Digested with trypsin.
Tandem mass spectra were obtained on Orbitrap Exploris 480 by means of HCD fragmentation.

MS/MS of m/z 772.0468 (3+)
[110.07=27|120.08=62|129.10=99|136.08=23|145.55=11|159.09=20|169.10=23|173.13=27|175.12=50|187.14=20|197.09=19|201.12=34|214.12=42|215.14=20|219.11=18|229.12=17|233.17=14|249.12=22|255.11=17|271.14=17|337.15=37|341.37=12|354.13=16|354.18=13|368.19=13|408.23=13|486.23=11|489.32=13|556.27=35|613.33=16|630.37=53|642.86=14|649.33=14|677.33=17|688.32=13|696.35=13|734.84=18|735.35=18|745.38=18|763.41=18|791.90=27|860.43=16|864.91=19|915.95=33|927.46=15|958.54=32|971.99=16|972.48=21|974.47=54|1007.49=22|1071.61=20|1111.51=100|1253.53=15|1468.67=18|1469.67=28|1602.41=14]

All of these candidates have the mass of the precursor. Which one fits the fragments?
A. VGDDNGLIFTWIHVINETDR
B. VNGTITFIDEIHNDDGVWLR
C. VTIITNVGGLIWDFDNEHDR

Candidate B. How many b and y ions does each candidate match? 1 for A, 13 for B and 2 for C.

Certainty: probable, 90%
Fragment ions:
  110.07 imm. H
  120.08 imm. F
  159.09 imm. W
  175.12 y1
  187.14 int TI-CO
  197.09 b2-NH3
  201.12 int ID-CO
  214.12 b2
  215.14 int TI
  229.12 int ID
  249.12 int TF
  271.14 b3
  354.18 b4-H2O
  556.27 y9^2
  630.37 y5
  677.33 y11^2
  734.84 y12^2
  735.35 y12^2 M+1
  860.43 y7
  864.91 y14^2
  971.99 y16^2
  974.47 y8
  1111.51 y9
  1468.67 y12
  1469.67 y12 M+1